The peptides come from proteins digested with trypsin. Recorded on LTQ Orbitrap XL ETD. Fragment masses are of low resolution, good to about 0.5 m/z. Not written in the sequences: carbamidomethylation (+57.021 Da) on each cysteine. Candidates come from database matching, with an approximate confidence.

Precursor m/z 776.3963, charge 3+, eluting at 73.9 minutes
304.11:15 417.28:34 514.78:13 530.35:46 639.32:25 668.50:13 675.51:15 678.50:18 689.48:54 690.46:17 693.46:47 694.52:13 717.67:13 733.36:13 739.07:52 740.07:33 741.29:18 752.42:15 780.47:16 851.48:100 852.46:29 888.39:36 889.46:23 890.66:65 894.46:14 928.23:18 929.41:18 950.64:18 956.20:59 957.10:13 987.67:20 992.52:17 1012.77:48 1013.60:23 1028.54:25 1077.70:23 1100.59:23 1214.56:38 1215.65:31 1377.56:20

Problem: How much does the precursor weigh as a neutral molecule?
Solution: M = (m/z − 1.00728) × 3 = 2326.167 Da.

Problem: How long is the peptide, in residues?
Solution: Residue count: 21.

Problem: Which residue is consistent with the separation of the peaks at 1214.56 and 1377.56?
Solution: Peak-to-peak difference 163.00; matches tyrosine (Y), residue mass 163.06.

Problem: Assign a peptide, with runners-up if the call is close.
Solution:
- IVISQDSDAVADYVASYIIER [99%]

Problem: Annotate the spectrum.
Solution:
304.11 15 y2
417.28 34 y3
514.78 13 b10^2+
530.35 46 y4
639.32 25 b6-NH3
668.50 13 unknown
675.51 15 unknown
678.50 18 unknown
689.48 54 b13^2+
690.46 17 unknown
693.46 47 y5
694.52 13 y5 iso1
717.67 13 unknown
733.36 13 unknown
739.07 52 b14^2+
740.07 33 unknown
741.29 18 unknown
752.42 15 unknown
780.47 16 y6
851.48 100 y7
852.46 29 y7 iso1
888.39 36 unknown
889.46 23 unknown
890.66 65 b17-H2O^2+
894.46 14 unknown
928.23 18 unknown
929.41 18 unknown
950.64 18 y8
956.20 59 b18^2+
957.10 13 unknown
987.67 20 unknown
992.52 17 y18-H2O^2+
1012.77 48 b19^2+
1013.60 23 unknown
1028.54 25 b10
1077.70 23 unknown
1100.59 23 unknown
1214.56 38 b12
1215.65 31 b12 iso1
1377.56 20 b13

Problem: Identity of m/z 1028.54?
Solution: The identity of the m/z 1028.54 peak is b10: the first 10 residues (IVISQDSDAV), charge 1+.

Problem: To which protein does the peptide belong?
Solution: Glucosamine-6-phosphate isomerase (TCDM_02681, V5BVI6), residues 3 to 23.

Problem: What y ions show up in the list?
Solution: y2, y3, y4, y5, y6, y7 and y8.

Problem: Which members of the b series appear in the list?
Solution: b10, b12, b13, b14, b18 and b19.